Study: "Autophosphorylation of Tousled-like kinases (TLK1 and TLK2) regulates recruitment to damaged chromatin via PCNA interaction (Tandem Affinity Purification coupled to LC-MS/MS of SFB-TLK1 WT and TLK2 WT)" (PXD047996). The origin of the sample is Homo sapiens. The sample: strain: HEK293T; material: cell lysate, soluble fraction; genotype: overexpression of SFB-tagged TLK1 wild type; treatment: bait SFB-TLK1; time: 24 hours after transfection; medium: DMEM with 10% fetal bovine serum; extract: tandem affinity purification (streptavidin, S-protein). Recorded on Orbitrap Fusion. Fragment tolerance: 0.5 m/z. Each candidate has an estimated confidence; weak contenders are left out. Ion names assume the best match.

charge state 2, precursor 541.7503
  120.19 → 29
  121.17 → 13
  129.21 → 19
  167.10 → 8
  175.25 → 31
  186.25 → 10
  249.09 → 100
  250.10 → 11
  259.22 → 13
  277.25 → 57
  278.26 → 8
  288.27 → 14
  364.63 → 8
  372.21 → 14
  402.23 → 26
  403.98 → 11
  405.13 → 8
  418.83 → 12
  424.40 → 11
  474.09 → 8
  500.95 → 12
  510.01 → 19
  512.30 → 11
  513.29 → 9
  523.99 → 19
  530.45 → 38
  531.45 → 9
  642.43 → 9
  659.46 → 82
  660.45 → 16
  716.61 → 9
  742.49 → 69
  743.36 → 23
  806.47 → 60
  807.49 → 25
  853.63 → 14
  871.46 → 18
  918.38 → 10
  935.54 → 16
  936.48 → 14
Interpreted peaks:
- y1, 175.25
- y2, 288.27
- y3, 402.23
- y4, 530.45
- y5, 659.46
- y6, 806.47
- y6²⁺, 403.98
- y7, 935.54
- b2, 277.25
- b3, 424.40
- y5-NH3, 642.43
- b2-H2O, 259.22
- a2, 249.09
- y4 13C, 531.45
- y5 13C, 660.45
- y6 13C, 807.49
Putative peptide: FEM(+15.99)EQNLR
ID confidence: high, 90%
Molecular formula: C45H71N13O16S; Theoretical neutral mass: 1081.4862 Da; Precursor error: -0.2 ppm; Backbone bonds with an ion: 7 of 7; Order not fixed by the main ion series: none